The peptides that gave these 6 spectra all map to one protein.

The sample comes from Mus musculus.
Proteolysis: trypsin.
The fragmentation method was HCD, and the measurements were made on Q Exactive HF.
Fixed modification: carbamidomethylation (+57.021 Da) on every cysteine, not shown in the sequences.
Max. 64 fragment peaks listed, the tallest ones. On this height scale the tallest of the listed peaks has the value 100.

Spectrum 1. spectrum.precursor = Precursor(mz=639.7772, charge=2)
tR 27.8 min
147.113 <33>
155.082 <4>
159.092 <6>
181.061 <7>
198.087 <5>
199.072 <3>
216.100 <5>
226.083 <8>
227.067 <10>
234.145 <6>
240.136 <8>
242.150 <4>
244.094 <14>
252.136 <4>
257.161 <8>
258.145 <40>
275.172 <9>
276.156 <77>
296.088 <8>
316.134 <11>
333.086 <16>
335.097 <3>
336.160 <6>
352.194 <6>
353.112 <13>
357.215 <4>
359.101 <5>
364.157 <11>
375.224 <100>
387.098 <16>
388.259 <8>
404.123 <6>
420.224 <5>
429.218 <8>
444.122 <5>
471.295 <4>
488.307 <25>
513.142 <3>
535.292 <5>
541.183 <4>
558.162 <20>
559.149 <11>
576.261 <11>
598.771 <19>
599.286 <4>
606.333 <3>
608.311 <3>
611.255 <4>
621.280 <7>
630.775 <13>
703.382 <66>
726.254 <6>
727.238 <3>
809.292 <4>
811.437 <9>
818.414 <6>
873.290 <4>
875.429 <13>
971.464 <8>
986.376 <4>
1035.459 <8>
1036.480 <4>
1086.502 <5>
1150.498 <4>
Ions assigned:
m/z 147.113: y1
m/z 275.172: y2
m/z 388.259: y3
m/z 535.292: y4
m/z 606.333: y5
m/z 703.382: y6
m/z 352.194: y6++
m/z 818.414: y7
m/z 875.429: y8
m/z 1035.459: y9
m/z 1150.498: y10
m/z 244.094: b2
m/z 404.123: b3
m/z 257.161: y2-H2O
m/z 258.145: y2-NH3
m/z 471.295: y4-CH4SO
m/z 811.437: y8-CH4SO
m/z 429.218: y8-H2O++
m/z 971.464: y9-CH4SO
m/z 226.083: b2-H2O
m/z 227.067: b2-NH3
m/z 387.098: b3-NH3
m/z 444.122: b4-NH3
m/z 558.162: b5-H2O
m/z 559.149: b5-NH3
m/z 726.254: b7-H2O
m/z 727.238: b7-NH3
m/z 873.290: b8-H2O
m/z 986.376: b9-H2O
m/z 216.100: a2
m/z 630.775: precursor-H2O++
m/z 242.150: int(IQ)
m/z 316.134: int(PAM(ox))
m/z 333.086: int(DCG)
Call: QDCGDPAM(ox)IQK (confident)

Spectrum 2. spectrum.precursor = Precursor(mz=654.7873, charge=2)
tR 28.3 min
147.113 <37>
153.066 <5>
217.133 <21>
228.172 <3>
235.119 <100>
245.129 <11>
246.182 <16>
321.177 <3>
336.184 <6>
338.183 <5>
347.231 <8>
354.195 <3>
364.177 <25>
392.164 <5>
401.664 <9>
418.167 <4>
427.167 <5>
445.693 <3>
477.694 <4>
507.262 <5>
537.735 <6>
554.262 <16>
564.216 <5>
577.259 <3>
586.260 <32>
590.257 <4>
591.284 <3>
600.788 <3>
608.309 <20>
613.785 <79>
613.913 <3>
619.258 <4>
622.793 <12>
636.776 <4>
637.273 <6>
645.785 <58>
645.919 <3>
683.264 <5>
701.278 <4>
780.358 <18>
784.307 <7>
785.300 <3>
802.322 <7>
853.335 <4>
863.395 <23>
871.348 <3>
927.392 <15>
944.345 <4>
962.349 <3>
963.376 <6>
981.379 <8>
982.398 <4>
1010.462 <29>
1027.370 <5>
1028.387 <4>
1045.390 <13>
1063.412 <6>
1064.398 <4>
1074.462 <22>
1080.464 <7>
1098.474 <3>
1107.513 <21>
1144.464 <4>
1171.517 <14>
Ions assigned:
m/z 147.113: y1
m/z 246.182: y2
m/z 347.231: y3
m/z 507.262: y4
m/z 608.309: y5
m/z 780.358: y7
m/z 927.392: y8
m/z 1074.462: y9
m/z 537.735: y9++
m/z 1171.517: y10
m/z 586.260: y10++
m/z 235.119: b2
m/z 701.278: b6
m/z 802.322: b7
m/z 401.664: b7++
m/z 962.349: b8
m/z 1063.412: b9
m/z 228.172: y2-H2O
m/z 591.284: y5-NH3
m/z 863.395: y8-CH4SO
m/z 1010.462: y9-CH4SO
m/z 1107.513: y10-CH4SO
m/z 554.262: y10-CH4SO++
m/z 577.259: y10-H2O++
m/z 364.177: b3-H2O
m/z 637.273: b6-CH4SO
m/z 683.264: b6-H2O
m/z 784.307: b7-H2O
m/z 944.345: b8-H2O
m/z 1045.390: b9-H2O
m/z 1098.474: b10-CH4SO
m/z 1144.464: b10-H2O
m/z 354.195: a3
m/z 622.793: precursor-CH4SO++
m/z 645.785: precursor-H2O++
m/z 217.133: int(PF-CO)
m/z 245.129: int(PF)
m/z 392.164: int(PFM(ox))
m/z 564.216: int(PFM(ox)GD)
Call: HPFM(ox)GDTCTVK (confident)

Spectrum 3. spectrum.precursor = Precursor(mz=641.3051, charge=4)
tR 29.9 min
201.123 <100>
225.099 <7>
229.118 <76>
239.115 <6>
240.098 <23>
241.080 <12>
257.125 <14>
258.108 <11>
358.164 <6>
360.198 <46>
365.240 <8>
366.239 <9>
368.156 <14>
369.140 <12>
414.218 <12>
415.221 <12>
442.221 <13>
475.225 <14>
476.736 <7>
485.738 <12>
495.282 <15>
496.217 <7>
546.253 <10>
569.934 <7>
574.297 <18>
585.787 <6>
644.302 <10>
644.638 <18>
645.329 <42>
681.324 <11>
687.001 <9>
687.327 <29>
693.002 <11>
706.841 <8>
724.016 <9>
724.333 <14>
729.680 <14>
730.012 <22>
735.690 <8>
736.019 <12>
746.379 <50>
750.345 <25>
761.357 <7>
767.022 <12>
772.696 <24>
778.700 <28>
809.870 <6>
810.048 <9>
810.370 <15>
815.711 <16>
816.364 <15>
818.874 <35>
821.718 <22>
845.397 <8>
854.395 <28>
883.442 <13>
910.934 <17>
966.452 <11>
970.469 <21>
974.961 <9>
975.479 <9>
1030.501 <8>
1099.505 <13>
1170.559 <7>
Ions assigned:
m/z 360.198: y3
m/z 475.225: y4
m/z 574.297: y5
m/z 645.329: y6
m/z 746.379: y7
m/z 883.442: y8
m/z 442.221: y8++
m/z 970.469: y9
m/z 485.738: y9++
m/z 1099.505: y10
m/z 1170.559: y11
m/z 585.787: y11++
m/z 706.841: y13++
m/z 750.345: y14++
m/z 818.874: y15++
m/z 546.253: y15+++
m/z 854.395: y16++
m/z 569.934: y16+++
m/z 910.934: y17++
m/z 974.961: y18++
m/z 693.002: y19+++
m/z 735.690: y20+++
m/z 778.700: y21+++
m/z 821.718: y22+++
m/z 229.118: b2
m/z 358.164: b3
m/z 476.736: y9-H2O++
m/z 809.870: y15-H2O++
m/z 810.370: y15-NH3++
m/z 845.397: y16-H2O++
m/z 966.452: y18-NH3++
m/z 1030.501: y19-NH3++
m/z 724.333: b6-H2O
m/z 201.123: a2
m/z 225.099: int(HS)
m/z 239.115: int(HT)
m/z 240.098: int(EQ-H2O)
m/z 257.125: int(QQ)
m/z 258.108: int(EQ)
m/z 736.019: y20+++ isotope
Call: VEEQQQLAHSNQAESHTAVDQGR (confident)

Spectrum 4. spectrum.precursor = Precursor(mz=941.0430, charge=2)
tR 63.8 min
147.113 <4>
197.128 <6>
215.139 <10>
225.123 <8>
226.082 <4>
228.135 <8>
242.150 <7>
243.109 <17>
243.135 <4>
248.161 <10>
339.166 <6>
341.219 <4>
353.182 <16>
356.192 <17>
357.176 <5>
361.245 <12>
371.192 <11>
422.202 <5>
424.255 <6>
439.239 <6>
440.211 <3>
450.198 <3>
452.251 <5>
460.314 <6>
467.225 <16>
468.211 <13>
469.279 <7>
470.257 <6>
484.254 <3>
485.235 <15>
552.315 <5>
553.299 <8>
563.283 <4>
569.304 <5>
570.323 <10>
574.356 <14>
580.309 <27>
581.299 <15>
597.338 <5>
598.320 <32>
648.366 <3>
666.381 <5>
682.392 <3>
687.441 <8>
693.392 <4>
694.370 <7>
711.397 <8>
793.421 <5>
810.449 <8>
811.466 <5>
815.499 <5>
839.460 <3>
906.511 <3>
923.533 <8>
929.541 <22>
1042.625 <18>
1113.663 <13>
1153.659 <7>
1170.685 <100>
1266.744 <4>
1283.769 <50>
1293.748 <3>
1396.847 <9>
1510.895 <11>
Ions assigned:
m/z 147.113: y1
m/z 248.161: y2
m/z 361.245: y3
m/z 460.314: y4
m/z 574.356: y5
m/z 687.441: y6
m/z 815.499: y7
m/z 929.541: y8
m/z 1042.625: y9
m/z 1113.663: y10
m/z 1170.685: y11
m/z 1283.769: y12
m/z 1396.847: y13
m/z 1510.895: y14
m/z 243.135: b2
m/z 371.192: b3
m/z 485.235: b4
m/z 598.320: b5
m/z 711.397: b6
m/z 839.460: b8
m/z 1153.659: y11-NH3
m/z 1266.744: y12-NH3
m/z 811.466: y15-NH3++
m/z 225.123: b2-H2O
m/z 353.182: b3-H2O
m/z 467.225: b4-H2O
m/z 468.211: b4-NH3
m/z 580.309: b5-H2O
m/z 581.299: b5-NH3
m/z 693.392: b6-H2O
m/z 694.370: b6-NH3
m/z 215.139: a2
m/z 570.323: a5
m/z 228.135: int(NL)
m/z 242.150: int(LQ)
m/z 243.109: int(QN)
m/z 341.219: int(NLI)
m/z 356.192: int(LQN)
m/z 469.279: int(LQNL)
Call: ELQNLIGAINQLNVLTK (confident)

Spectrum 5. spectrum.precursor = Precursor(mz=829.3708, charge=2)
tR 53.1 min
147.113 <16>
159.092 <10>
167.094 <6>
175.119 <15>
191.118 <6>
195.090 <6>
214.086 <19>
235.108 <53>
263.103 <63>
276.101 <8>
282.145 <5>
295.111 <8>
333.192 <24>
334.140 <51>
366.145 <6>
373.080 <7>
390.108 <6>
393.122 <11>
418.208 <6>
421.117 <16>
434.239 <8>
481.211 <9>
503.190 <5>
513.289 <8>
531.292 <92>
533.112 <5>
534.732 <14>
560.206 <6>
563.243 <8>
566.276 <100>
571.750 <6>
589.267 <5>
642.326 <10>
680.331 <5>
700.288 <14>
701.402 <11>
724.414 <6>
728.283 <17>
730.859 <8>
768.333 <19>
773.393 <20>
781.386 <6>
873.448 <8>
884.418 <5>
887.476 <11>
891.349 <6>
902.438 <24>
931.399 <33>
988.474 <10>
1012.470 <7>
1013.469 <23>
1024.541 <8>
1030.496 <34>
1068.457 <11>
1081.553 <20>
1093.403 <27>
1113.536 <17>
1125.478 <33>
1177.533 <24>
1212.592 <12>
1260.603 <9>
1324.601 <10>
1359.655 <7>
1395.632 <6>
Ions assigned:
m/z 147.113: y1
m/z 333.192: y2
m/z 434.239: y3
m/z 531.292: y4
m/z 773.393: y6
m/z 902.438: y7
m/z 1030.496: y8
m/z 1177.533: y9
m/z 589.267: y9++
m/z 1324.601: y10
m/z 1395.632: y11
m/z 263.103: b2
m/z 334.140: b3
m/z 481.211: b4
m/z 642.326: y5-NH3
m/z 884.418: y7-H2O
m/z 1013.469: y8-NH3
m/z 1113.536: y9-CH4SO
m/z 1260.603: y10-CH4SO
m/z 235.108: a2
m/z 276.101: int(M(ox)Q)
m/z 295.111: int(FM(ox))
m/z 366.145: int(AFM(ox))
m/z 159.092: imm W
Call: DFAFM(ox)QENQPTWK (confident)

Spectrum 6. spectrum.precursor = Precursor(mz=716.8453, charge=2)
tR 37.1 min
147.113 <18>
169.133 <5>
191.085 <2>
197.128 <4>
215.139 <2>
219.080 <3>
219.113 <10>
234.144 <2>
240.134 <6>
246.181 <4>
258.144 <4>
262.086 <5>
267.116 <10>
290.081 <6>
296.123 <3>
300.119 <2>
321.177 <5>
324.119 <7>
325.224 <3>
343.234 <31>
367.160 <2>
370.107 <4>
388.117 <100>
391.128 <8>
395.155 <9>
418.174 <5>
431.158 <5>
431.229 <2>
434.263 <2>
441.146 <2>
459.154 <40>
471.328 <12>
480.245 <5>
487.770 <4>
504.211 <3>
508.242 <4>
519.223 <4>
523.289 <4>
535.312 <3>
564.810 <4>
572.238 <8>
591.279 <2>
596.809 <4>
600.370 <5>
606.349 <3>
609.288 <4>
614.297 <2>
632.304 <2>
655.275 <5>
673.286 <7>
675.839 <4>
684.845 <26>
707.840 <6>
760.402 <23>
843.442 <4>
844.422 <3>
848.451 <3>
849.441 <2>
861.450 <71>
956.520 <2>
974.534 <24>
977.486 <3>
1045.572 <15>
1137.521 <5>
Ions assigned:
m/z 147.113: y1
m/z 246.181: y2
m/z 343.234: y3
m/z 471.328: y4
m/z 600.370: y5
m/z 760.402: y6
m/z 861.450: y7
m/z 431.229: y7++
m/z 974.534: y8
m/z 487.770: y8++
m/z 1045.572: y9
m/z 523.289: y9++
m/z 596.809: y10++
m/z 388.117: b3
m/z 459.154: b4
m/z 572.238: b5
m/z 673.286: b6
m/z 325.224: y3-H2O
m/z 843.442: y7-H2O
m/z 844.422: y7-NH3
m/z 956.520: y8-H2O
m/z 564.810: y10-CH4SO++
m/z 324.119: b3-CH4SO
m/z 370.107: b3-H2O
m/z 395.155: b4-CH4SO
m/z 441.146: b4-H2O
m/z 508.242: b5-CH4SO
m/z 609.288: b6-CH4SO
m/z 655.275: b6-H2O
m/z 431.158: a4
m/z 684.845: precursor-CH4SO++
m/z 707.840: precursor-H2O++
m/z 169.133: int(PV-CO)
m/z 191.085: int(M(ox)A-CO)
m/z 197.128: int(PV)
m/z 215.139: int(LT)
m/z 219.080: int(M(ox)A)
m/z 240.134: int(EK-H2O)
m/z 258.144: int(EK)
m/z 262.086: int(TC)
m/z 290.081: int(CE)
m/z 391.128: int(TCE)
m/z 418.174: int(CEK)
m/z 504.211: int(LTCE)
m/z 519.223: int(TCEK)
Call: (pyro)-QEM(ox)ALTCEKPVK (confident)
Another precursor seems to contribute: YMCENQATISSK (2+), giving y2 234.144, y3 321.177, y4 434.263, y5 535.312, y6 606.349, y8 848.451, y9 977.486, y10 1137.521

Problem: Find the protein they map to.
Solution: Multimerin-1 (Mmrn1, B2RPV6).

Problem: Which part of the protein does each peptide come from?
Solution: VEEQQQLAHSNQAESHTAVDQGR (269-291), QDCGDPAMIQK (297-307), DFAFMQENQPTWK (426-438), QEMALTCEKPVK (452-463), ELQNLIGAINQLNVLTK (660-676), HPFMGDTCTVK (1051-1061).

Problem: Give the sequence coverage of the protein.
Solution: Sequence coverage: 87/1210 residues, 7%.